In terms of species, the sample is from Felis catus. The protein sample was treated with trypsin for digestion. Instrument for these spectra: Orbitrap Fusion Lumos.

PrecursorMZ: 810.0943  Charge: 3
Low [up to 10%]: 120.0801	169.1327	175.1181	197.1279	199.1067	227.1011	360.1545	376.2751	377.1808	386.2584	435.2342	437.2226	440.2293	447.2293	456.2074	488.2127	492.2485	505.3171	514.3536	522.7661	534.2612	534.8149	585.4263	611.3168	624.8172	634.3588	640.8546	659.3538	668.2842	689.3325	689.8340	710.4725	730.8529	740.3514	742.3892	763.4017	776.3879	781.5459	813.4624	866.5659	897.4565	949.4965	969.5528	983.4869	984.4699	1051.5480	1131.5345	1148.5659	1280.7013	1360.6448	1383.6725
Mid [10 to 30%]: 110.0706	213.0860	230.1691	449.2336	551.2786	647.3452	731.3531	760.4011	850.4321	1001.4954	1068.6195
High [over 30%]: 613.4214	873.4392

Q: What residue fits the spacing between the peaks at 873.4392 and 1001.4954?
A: A difference of 128.0562 is observed; it matches glutamine (Q), residue mass 128.0586.

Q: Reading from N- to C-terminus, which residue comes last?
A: R, arginine.

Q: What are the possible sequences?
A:
#1 VGVK[TMT6plex]PVGSDPDFQPELSGAGSR | 0.98

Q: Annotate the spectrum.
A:
120.0801,Imm-F
169.1327,PV-CO internal
175.1181,y1
197.1279,PV internal
199.1067,PE-CO internal
213.0860,DP internal
227.1011,PE internal
230.1691,cleaved tag
360.1545,PDF internal
437.2226,y9²⁺
447.2293,y5
456.2074,PVGSD internal
488.2127,PDFQ internal
492.2485,y10-H2O²⁺
514.3536,GVK[TMT6plex] internal
534.2612,y6
534.8149,b9²⁺
585.4263,a4
613.4214,b4
640.8546,b11²⁺
647.3452,y7
710.4725,b5
776.3879,y8
866.5659,b7
873.4392,y9
983.4869,y10-H2O
984.4699,y10-NH3
1001.4954,y10
1068.6195,b9
1131.5345,y11-NH3
1148.5659,y11
1280.7013,b11
1360.6448,y13

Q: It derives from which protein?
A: PITH domain-containing protein (TXNL1, A0ABI7YDP3), residues 2 to 23.